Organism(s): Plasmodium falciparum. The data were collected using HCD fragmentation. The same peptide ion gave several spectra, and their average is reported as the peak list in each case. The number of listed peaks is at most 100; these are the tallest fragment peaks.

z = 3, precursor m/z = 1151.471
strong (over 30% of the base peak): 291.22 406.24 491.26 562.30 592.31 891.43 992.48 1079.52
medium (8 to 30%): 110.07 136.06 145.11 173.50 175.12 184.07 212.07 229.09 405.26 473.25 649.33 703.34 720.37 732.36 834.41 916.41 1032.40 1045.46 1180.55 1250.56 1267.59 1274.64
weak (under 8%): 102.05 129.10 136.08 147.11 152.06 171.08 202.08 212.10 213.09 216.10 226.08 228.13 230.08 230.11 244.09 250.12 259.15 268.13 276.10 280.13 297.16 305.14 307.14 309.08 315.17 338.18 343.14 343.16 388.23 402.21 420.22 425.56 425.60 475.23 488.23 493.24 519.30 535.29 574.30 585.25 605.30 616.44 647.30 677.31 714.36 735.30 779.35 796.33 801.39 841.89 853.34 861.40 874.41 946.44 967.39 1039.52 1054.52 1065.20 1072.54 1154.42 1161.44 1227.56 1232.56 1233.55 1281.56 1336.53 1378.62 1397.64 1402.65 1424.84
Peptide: [iTRAQ4plex]-STSAASTS[Phospho]DEIS[Phospho]GSEGPSTESTSTGNQGEDK[iTRAQ4plex] (prob. 15%); [iTRAQ4plex]-STSAAST[Phospho]SDEIS[Phospho]GSEGPSTESTSTGNQGEDK[iTRAQ4plex] (prob. 15%); [iTRAQ4plex]-STSAASTS[Phospho]DEISGS[Phospho]EGPSTESTSTGNQGEDK[iTRAQ4plex] (prob. 15%); [iTRAQ4plex]-STSAAST[Phospho]SDEISGS[Phospho]EGPSTESTSTGNQGEDK[iTRAQ4plex] (prob. 15%)
Localization is not certain.
Fragment ions (first sequence):
y1+: 291.22
y2+: 406.24
y3+: 535.29
y4+: 592.31
y5+: 720.37
y6+: 834.41
y7+: 891.43
y8+: 992.48
y9+: 1079.52
y10+: 1180.55
y11+: 1267.59
b3+: 420.22
b4+: 491.26
b5+: 562.30
b6+: 649.33
b9+: 1032.40
b10+: 1161.44
y2-H2O+: 388.23
y4-H2O+: 574.30
y5-NH3+: 703.34
y7-NH3+: 874.41
y8-NH3++: 488.23
y11-NH3+: 1250.56
y12-H2O+: 1378.62
b3-H2O+: 402.21
b4-H2O+: 473.25
b7-H2O+: 732.36
internal SAA-H2O: 212.10
internal SAA: 230.11
internal GPST: 343.16
Imm-E: 102.05
whole tag: 145.11